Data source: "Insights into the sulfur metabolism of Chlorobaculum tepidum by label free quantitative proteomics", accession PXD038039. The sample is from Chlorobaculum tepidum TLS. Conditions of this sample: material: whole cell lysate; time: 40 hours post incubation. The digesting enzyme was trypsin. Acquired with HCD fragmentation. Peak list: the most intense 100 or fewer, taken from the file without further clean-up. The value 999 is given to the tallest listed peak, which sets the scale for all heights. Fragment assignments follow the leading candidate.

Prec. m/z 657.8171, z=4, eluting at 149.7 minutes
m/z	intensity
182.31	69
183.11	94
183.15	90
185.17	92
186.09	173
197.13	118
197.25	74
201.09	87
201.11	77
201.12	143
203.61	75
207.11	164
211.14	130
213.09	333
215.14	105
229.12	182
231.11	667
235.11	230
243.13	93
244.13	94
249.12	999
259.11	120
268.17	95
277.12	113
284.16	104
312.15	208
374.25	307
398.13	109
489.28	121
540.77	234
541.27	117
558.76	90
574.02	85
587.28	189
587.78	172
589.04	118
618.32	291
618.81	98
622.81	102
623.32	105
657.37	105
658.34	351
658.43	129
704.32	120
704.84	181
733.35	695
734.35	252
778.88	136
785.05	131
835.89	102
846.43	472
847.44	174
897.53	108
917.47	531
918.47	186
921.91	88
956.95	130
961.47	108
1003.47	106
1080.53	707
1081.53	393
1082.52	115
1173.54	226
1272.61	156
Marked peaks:
LD-CO internal: 201.12
YA-CO internal: 207.11
PD internal: 213.09
LE-CO internal: 215.14
LD internal: 229.12
YA internal: 235.11
LE internal: 243.13
a2+: 249.12
b2-H2O+: 259.11
b2+: 277.12
PDV internal: 312.15
y3+: 374.25
y4+: 489.28
y9++: 540.77
y9++ isotope: 541.27
y5+: 618.32
y13++: 704.84
y6+: 733.35
y6+ isotope: 734.35
y15++: 835.89
y7+: 846.43
y7+ isotope: 847.44
y8+: 917.47
y8+ isotope: 918.47
y17++: 956.95
y9+: 1080.53
y9+ isotope: 1081.53
Top candidate: EFPDVKLEDFGN[Deamidated]GVYALDEDARK - 90%
Molecular formula: C117H174N28O41; Monoisotopic mass: 2627.2391 Da; Mass error: +0.1 ppm; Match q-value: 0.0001; Source protein: L-cysteine S-thiosulfotransferase subunit SoxA (soxA, Q8KDM7)